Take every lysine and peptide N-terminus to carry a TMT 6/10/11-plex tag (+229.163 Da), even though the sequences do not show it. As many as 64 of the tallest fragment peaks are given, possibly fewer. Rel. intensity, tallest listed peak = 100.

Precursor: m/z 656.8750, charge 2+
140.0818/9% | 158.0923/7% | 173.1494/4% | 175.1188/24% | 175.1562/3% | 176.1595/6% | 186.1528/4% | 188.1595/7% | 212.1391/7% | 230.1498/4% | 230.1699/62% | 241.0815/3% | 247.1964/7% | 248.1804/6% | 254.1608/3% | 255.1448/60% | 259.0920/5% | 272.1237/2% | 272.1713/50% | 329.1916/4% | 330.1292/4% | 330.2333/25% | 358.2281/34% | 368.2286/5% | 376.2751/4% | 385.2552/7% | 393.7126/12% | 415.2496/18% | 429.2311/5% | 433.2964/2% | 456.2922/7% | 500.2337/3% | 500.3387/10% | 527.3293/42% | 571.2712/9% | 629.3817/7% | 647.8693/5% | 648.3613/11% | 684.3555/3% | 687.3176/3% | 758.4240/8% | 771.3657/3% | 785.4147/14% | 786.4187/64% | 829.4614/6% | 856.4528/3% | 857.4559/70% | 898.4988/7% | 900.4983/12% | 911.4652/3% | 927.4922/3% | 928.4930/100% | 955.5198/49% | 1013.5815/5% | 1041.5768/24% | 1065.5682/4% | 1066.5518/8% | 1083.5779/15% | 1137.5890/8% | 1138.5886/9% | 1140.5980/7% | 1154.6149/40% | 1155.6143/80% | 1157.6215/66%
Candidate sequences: {"QGLEEAAIPR": "confident, 99%"}
Chemical formula: C54[13C]4H98N15[15N]O18 | Precursor error: +0.4 ppm | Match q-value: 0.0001 | Protein: Short-chain dehydrogenase/reductase 3 (Ldsdh1, Q8SWZ9) | Protein positions: 278-287 | Neutral mass: 1311.735 Da
Interpreted peaks:
- 175.12: y1
- 272.17: y2
- 385.26: y3
- 456.29: y4
- 527.33: y5
- 785.41: y7
- 898.50: y8
- 955.52: y9
- 358.23: b1
- 415.25: b2
- 786.42: b5
- 857.46: b6
- 928.49: b7
- 1041.58: b8
- 158.09: y1-NH3
- 254.16: y2-H2O
- 255.14: y2-NH3
- 368.23: y3-NH3
- 911.47: b7-NH3
- 330.23: a1
- 500.34: a3
- 758.42: a5
- 829.46: a6
- 900.50: a7
- 1013.58: a8
- 647.87: precursor-H2O^2
- 648.36: precursor-NH3^2
- 241.08: internal EE-H2O
- 259.09: internal EE
- 272.12: internal EAA
- 330.13: internal EEA
- 230.17: tag ion

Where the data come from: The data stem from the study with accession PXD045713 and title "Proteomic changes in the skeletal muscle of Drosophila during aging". In terms of species, the sample is from Drosophila melanogaster. Sample conditions: run type: fraction series; strain: w1118; material: thorax (skeletal muscle), male; mixed conditions: age 1 week and 8 weeks; fraction: 6. Protease for the digest: trypsin. How were the spectra acquired? On Orbitrap Fusion, using HCD.